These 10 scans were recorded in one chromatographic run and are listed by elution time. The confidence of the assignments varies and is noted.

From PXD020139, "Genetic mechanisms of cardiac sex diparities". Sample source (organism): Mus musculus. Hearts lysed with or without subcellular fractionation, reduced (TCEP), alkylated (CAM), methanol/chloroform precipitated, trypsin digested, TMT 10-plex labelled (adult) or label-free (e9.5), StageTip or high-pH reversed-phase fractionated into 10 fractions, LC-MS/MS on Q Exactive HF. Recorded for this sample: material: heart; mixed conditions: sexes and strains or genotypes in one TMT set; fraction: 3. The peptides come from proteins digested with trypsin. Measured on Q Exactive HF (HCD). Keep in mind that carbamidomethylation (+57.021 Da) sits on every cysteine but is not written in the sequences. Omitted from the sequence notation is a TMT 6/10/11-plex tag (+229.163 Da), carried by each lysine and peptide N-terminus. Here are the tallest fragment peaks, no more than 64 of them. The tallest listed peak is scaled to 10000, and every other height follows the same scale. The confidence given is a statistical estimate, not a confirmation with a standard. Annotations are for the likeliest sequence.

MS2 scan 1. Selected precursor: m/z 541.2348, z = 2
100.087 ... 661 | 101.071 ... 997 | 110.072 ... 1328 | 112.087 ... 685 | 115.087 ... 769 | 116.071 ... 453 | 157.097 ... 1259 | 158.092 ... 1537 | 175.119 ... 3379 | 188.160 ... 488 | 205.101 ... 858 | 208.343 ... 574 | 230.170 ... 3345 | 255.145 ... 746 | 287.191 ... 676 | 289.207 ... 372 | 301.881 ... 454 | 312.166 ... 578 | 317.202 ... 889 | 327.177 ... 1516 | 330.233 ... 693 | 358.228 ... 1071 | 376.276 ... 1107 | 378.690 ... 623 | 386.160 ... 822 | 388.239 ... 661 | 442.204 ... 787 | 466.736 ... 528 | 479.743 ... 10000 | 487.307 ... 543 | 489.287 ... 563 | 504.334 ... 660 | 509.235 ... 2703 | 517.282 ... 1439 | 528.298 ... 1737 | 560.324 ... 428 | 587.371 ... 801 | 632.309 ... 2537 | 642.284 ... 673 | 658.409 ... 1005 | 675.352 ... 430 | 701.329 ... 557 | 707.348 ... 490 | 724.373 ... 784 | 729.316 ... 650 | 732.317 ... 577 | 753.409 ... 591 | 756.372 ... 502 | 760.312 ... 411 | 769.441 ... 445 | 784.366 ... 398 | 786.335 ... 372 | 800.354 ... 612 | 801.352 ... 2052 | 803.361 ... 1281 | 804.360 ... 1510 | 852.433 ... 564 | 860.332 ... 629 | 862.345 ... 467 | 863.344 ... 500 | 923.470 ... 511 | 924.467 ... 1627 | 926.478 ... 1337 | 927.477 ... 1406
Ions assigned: none made
Leading candidate: no reliable match

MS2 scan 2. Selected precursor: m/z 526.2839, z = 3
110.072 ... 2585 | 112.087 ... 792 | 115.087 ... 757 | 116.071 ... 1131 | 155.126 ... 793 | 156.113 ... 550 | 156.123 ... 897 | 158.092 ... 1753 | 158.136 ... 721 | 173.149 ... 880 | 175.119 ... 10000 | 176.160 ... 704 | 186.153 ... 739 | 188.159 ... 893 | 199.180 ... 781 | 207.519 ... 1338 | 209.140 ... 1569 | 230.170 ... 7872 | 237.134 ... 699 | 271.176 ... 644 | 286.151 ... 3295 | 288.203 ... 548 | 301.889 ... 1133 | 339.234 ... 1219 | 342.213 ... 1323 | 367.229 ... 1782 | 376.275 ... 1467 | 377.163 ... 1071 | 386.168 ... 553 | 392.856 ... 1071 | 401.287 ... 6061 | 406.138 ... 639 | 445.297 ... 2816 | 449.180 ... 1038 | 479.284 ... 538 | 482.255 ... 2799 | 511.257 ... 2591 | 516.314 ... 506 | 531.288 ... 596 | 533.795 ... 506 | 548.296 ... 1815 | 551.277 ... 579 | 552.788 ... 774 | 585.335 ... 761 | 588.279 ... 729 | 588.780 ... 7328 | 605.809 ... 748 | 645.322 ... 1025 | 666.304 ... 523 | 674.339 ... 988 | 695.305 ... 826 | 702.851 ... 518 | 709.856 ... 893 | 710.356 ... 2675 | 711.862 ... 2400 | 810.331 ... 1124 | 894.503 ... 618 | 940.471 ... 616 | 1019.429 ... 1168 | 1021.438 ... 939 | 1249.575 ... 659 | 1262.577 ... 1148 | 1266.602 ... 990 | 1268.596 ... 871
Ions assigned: none made
Leading candidate: no confident match

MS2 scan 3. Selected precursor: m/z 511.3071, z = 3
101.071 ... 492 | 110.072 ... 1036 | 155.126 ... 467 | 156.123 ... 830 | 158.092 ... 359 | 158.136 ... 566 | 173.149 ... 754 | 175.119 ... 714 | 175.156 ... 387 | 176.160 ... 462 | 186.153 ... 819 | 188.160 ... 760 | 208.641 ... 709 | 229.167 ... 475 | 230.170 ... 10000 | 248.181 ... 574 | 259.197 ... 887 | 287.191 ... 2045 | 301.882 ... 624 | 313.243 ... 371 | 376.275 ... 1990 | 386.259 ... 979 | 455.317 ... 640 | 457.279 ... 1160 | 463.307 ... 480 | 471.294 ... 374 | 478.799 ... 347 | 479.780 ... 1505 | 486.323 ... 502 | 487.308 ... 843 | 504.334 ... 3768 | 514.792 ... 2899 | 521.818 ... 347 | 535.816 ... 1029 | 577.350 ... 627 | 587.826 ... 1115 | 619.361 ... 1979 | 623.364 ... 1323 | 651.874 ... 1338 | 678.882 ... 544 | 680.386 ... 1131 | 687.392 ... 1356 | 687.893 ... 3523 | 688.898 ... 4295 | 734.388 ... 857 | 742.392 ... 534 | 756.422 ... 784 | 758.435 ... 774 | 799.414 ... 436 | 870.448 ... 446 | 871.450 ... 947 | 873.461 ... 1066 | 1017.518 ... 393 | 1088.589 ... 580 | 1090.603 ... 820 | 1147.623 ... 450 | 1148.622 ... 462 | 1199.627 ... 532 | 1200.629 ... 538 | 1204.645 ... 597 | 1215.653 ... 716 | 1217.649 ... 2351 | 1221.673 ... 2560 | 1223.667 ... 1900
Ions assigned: y1 376.275, y2 504.334, y3 619.361, y4 734.388, y7++ 623.364, b1 287.191, b5++ 457.279, b6++ 514.792, y2-H2O 486.323, y2-NH3 487.308, a1 259.197, internal PGKDD 742.392, internal PGKDDQ 870.448, Q immonium 101.071, tag ion 230.170
Leading candidate: GPGKDDQK
Conf.: fairly confident
Other possibilities: none found
Species: Mus musculus
Order not fixed by the main ion series: P2-K4

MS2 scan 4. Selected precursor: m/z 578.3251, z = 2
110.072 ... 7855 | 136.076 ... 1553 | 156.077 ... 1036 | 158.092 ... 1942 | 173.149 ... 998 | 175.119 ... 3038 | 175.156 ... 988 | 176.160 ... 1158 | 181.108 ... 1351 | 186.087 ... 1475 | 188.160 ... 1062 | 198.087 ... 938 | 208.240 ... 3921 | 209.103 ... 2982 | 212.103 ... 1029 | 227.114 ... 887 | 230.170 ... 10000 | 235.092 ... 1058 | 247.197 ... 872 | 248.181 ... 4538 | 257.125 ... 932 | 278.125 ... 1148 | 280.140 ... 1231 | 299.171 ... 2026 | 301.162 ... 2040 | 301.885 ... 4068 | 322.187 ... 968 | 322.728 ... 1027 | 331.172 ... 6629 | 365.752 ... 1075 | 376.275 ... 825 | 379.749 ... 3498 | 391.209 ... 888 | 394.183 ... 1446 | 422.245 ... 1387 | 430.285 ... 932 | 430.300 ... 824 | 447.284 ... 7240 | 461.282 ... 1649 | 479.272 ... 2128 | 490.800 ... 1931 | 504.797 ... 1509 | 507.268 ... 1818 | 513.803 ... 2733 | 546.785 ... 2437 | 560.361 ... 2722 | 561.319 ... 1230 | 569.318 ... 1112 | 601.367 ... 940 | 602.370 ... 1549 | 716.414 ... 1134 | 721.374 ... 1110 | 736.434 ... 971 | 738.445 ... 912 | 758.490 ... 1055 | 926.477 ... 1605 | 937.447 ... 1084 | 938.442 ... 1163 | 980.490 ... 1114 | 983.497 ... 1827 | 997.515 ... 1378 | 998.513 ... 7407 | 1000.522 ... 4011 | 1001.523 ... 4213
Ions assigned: none made
Leading candidate: no reliable match

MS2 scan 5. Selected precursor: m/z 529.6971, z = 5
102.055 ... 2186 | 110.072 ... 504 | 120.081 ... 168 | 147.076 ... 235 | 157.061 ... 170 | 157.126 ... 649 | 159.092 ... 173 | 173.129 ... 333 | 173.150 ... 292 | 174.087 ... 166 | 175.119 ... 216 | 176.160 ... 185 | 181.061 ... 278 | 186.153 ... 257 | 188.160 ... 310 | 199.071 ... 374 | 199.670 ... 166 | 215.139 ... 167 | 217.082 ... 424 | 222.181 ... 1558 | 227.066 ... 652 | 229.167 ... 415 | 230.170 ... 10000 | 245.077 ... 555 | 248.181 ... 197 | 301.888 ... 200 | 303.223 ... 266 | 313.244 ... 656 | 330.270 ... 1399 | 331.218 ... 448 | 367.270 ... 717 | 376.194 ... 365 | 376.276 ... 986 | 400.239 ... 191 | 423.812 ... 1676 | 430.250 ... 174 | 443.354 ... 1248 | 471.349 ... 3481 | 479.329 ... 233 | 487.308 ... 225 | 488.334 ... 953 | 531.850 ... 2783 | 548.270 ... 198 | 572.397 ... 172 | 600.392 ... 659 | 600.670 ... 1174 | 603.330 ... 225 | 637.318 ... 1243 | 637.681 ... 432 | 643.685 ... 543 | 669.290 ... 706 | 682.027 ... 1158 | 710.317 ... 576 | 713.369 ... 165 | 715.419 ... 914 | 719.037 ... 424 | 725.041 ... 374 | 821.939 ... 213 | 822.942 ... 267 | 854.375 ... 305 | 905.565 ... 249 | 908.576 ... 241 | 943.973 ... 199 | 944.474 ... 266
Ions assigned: none made
Leading candidate: no confident match

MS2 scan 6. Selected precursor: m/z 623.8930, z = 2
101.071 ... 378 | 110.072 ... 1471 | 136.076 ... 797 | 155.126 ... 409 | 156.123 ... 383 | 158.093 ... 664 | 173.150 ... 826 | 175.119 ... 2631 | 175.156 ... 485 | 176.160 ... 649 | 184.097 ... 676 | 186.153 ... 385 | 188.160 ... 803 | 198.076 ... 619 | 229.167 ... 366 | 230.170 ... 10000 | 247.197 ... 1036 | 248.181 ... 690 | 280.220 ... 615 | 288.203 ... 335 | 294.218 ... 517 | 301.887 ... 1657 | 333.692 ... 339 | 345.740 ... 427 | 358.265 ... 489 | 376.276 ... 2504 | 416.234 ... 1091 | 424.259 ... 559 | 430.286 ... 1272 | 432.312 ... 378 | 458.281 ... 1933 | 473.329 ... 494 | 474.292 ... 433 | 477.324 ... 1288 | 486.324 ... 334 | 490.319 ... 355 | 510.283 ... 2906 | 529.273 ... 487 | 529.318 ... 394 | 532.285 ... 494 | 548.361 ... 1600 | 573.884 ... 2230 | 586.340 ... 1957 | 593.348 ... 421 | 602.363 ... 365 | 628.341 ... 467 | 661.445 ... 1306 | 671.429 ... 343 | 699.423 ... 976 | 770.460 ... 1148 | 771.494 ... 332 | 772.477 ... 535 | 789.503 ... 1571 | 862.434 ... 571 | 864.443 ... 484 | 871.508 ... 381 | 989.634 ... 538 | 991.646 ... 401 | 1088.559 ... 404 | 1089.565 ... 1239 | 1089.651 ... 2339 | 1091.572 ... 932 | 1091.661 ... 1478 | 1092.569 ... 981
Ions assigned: none made
Leading candidate: unassigned

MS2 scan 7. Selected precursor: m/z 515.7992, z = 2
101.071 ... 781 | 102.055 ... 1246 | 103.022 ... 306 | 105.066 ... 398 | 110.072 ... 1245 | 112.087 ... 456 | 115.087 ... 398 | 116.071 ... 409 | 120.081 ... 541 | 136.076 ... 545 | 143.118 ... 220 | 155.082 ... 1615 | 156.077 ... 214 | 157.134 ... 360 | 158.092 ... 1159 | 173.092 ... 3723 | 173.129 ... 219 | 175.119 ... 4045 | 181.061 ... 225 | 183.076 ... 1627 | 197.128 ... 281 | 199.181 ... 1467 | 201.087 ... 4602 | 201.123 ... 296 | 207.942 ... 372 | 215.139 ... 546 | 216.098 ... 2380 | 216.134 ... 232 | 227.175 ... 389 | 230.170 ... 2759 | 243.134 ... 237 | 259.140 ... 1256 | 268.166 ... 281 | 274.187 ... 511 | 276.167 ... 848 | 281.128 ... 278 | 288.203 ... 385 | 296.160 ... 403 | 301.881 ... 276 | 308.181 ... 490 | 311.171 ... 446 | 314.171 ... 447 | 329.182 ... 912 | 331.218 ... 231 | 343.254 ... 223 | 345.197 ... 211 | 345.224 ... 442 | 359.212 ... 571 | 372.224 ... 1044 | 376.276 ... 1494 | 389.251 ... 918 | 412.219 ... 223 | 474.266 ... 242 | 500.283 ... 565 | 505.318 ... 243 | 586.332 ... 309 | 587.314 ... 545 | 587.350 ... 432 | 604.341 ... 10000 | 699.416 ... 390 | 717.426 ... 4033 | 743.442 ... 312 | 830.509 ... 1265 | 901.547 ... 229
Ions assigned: none made
Leading candidate: unassigned

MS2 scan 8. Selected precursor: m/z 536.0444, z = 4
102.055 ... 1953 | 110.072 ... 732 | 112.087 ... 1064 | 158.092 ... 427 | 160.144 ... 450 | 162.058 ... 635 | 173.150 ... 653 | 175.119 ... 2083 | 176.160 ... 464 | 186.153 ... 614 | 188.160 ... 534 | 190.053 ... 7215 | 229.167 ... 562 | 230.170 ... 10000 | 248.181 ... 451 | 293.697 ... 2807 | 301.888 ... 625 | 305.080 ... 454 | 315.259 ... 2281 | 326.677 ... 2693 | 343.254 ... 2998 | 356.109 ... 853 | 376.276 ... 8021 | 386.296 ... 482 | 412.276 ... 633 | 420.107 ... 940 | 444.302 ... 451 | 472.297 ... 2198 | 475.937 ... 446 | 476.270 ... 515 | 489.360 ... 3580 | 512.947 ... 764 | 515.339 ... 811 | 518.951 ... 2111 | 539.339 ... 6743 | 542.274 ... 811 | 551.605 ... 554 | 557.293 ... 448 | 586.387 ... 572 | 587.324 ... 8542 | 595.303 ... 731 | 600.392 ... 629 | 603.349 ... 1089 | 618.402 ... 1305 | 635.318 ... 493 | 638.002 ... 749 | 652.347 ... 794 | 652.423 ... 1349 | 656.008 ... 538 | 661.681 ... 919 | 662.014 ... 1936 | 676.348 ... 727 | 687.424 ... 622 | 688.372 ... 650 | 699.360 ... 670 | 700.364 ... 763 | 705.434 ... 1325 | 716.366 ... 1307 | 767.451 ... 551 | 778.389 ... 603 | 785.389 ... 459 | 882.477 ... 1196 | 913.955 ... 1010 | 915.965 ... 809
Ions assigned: none made
Leading candidate: unknown

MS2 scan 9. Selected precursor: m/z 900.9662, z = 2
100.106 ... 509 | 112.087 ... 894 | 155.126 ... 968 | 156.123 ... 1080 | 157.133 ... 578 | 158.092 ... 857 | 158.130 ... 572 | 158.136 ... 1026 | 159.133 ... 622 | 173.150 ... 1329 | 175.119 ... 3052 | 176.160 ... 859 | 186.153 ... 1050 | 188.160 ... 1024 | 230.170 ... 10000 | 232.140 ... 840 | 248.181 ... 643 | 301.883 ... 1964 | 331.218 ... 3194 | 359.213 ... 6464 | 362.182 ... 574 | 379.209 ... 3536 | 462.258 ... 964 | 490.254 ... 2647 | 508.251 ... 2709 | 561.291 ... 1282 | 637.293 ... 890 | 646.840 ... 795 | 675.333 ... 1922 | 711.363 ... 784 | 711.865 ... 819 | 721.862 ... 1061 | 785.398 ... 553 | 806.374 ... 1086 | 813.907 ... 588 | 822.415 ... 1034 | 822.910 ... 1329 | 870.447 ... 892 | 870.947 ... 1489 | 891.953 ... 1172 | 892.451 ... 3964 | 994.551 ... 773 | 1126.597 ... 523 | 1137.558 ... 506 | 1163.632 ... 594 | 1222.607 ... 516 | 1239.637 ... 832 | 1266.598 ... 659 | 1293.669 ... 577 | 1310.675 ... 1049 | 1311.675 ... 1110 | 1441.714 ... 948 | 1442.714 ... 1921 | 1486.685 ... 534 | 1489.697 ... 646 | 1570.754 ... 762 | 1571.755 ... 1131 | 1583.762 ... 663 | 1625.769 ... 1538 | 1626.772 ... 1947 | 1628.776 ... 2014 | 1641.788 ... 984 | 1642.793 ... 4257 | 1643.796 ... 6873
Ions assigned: none made
Leading candidate: no confident match

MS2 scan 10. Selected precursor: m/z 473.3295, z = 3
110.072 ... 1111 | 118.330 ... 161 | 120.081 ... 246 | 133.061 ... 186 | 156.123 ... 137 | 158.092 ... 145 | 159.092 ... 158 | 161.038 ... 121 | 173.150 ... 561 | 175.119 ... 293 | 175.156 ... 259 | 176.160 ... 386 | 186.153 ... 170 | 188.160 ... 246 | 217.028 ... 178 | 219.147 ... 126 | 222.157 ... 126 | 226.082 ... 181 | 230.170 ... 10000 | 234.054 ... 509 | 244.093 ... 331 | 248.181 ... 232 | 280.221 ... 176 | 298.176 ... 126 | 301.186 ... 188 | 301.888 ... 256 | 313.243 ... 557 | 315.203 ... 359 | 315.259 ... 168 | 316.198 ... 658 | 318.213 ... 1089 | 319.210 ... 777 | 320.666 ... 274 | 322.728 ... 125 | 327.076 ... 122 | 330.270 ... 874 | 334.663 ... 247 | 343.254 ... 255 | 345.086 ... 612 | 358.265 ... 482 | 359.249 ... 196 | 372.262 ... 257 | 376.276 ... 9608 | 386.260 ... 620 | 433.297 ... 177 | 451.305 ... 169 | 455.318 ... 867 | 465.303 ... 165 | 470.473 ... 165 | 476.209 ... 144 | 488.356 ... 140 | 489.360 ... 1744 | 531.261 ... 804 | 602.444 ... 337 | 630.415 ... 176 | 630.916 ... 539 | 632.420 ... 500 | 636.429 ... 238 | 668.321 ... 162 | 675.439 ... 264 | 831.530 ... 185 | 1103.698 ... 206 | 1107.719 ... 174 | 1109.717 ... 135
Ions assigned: none made
Leading candidate: unknown